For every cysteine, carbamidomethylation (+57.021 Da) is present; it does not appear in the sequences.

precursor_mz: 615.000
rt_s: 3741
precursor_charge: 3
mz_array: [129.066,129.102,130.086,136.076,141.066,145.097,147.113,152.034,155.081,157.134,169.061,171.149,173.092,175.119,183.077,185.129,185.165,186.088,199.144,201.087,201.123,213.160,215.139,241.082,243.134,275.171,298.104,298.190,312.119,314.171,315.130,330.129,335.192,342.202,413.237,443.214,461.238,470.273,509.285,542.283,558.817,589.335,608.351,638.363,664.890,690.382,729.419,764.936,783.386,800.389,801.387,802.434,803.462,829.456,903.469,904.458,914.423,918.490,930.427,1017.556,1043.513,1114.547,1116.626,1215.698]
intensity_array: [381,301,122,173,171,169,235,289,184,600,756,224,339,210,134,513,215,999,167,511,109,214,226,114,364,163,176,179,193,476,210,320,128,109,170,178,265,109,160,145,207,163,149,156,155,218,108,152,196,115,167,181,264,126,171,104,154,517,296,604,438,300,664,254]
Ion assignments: 147.113 = y1, 275.171 = y2, 461.238 = y4, 589.335 = y5, 690.382 = y6, 803.462 = y7, 918.490 = y8, 1017.556 = y9, 509.285 = y9++, 1116.626 = y10, 558.817 = y10++, 1215.698 = y11, 608.351 = y11++, 664.890 = y12++, 729.419 = y13++, 764.936 = y14++, 829.456 = y15++, 186.088 = b2, 315.130 = b3, 129.102 = y1-H2O, 130.086 = y1-NH3, 169.061 = b2-NH3, 298.104 = b3-NH3, 171.149 = internal-VV-CO, 173.092 = internal-EA-CO, 183.077 = internal-EA-H2O, 185.165 = internal-LV-CO, 199.144 = internal-VV, 201.087 = internal-EA, 213.160 = internal-LV, 215.139 = internal-LT, 243.134 = internal-EL, 312.119 = internal-EAE-H2O, 314.171 = internal-AEL, 330.129 = internal-EAE, 342.202 = internal-ELV, 413.237 = internal-AELV, 443.214 = internal-EAEL
Best match: GQEAELVVVDLTKGEQK [0.99]
Mods: none | Intensity explained: 65% | Backbone bonds with an ion: 14 of 16

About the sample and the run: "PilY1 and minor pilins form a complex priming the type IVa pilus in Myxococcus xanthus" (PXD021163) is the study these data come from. Organism: Myxococcus xanthus DK 1622. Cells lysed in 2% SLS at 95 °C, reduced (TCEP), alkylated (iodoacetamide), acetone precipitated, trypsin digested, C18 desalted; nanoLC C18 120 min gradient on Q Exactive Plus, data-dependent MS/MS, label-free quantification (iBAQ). Peptides were produced with trypsin as the protease.